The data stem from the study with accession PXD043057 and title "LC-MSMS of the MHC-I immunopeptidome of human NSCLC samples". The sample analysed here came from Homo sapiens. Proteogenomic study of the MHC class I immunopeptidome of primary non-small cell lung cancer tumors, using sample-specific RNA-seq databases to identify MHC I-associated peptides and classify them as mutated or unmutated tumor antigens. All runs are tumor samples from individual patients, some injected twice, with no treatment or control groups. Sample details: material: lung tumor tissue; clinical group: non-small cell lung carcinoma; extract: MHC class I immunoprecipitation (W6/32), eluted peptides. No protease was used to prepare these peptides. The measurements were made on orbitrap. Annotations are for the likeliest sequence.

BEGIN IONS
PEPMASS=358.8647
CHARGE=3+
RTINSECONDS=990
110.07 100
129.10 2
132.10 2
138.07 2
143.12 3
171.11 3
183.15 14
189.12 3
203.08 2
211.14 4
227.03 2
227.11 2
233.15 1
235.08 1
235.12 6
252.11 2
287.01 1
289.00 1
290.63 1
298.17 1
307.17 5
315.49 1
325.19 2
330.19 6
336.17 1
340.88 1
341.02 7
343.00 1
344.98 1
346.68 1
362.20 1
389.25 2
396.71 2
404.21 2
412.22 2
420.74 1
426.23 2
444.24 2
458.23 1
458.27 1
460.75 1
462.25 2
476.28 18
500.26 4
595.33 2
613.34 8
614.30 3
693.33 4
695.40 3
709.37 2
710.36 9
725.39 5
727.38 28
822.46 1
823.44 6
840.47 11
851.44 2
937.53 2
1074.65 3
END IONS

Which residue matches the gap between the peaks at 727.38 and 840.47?
With a residue mass of 113.08, leucine or isoleucine (L/I) matches the gap of 113.09.

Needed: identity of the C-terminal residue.
Leucine or isoleucine, L/I.

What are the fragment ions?
y1 132.10
y2 233.15
y3 389.25
y4 476.28
y5 613.34
y5^2 307.17
y6 727.38
y7 840.47
y7^2 420.74
y8 937.53
b2 235.12
b4 462.25
y4-H2O 458.27
y5-H2O 595.33
y5-H2O^2 298.17
y6-H2O 709.37
y6-NH3 710.36
y7-H2O 822.46
y7-NH3 823.44
y7-NH3^2 412.22
y8-NH3^2 460.75
b3-H2O 330.19
b4-H2O 444.24
internal PL-CO 183.15
internal PL 211.14
internal NH 252.11
internal PLN 325.19
immonium H 110.07

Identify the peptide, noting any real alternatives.
HPLNHSRTL (confidence 99%)

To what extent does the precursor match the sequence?
Referenced to the computed m/z of 358.8650, the error is -0.7 ppm.

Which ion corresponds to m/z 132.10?
The identity of the m/z 132.10 peak is y1: the last residue (L), charge 1+.

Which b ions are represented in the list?
b2 and b4.

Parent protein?
Ankyrin repeat and LEM domain-containing protein 2 (ANKLE2, Q86XL3), residues 703 to 711.